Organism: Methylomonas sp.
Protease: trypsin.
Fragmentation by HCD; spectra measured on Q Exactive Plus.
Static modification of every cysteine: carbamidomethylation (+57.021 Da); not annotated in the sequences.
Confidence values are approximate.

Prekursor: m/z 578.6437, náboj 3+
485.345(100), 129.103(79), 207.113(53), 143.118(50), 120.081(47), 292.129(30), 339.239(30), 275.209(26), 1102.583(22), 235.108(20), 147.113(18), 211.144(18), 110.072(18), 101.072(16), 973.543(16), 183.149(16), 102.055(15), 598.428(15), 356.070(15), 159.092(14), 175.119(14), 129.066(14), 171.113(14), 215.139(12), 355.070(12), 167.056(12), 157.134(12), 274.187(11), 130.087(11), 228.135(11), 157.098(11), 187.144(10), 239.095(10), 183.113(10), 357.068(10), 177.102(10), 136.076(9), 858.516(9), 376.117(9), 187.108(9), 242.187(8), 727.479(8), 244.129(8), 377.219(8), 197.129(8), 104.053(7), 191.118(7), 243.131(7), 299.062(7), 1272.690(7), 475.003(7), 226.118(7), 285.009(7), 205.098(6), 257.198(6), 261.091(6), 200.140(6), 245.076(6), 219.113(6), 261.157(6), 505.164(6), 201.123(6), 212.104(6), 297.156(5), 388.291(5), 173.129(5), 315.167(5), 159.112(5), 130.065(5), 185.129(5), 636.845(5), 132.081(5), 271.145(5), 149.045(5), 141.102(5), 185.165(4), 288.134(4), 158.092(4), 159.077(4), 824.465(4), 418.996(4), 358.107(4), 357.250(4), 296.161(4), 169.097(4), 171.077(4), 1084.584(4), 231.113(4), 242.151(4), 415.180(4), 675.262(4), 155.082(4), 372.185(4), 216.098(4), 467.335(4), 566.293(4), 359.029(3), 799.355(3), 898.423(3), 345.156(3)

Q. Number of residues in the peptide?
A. Peptide length = 16 residues.

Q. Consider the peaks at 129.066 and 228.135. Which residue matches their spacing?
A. Gap of 99.069 observed, consistent with residue mass 99.068 for valine (V).

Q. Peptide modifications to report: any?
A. No, nothing to report.

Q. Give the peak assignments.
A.
  147.113 y1 +K
  275.209 y2 +K
  388.291 y3 +L
  485.345 y4 +P
  598.428 y5 +I
  727.479 y6 +E
  858.516 y7 +M
  973.543 y8 +D
  1102.583 y9 +E
  1272.690 y11 +GI
  636.845 y11++
  129.066 b2 +AG
  228.135 b3 +V
  315.167 b4 +S
  129.103 y1-H2O
  130.087 y1-NH3
  257.198 y2-H2O
  467.335 y4-H2O
  1084.584 y9-H2O
  297.156 b4-H2O
  101.072 a2
  200.140 a3
  226.118 GVS-H2O internal
  244.129 GVS internal
  292.129 SFG internal
  339.239 PLK internal
  358.107 EDM-H2O internal
  376.117 EDM internal
  415.180 GIED internal
  505.164 EDME internal
  102.055 E immonium
  104.053 M immonium
  120.081 F immonium

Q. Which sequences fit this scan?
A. AGVSFGIEDMEIPLKK 99%

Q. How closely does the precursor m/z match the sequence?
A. Calc. m/z 578.6429, error +1.3 ppm.

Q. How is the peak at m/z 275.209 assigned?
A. The signal at m/z 275.209 corresponds to y2, namely the last 2 residues (KK), charge 1+.

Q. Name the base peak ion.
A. That peak, m/z 485.345, is y4: the last 4 residues (PLKK), charge 1+.

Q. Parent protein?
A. DNA-directed RNA polymerase subunit beta' (rpoC, A0AA91DHX9, Methylomonas koyamae), residues 631 to 646.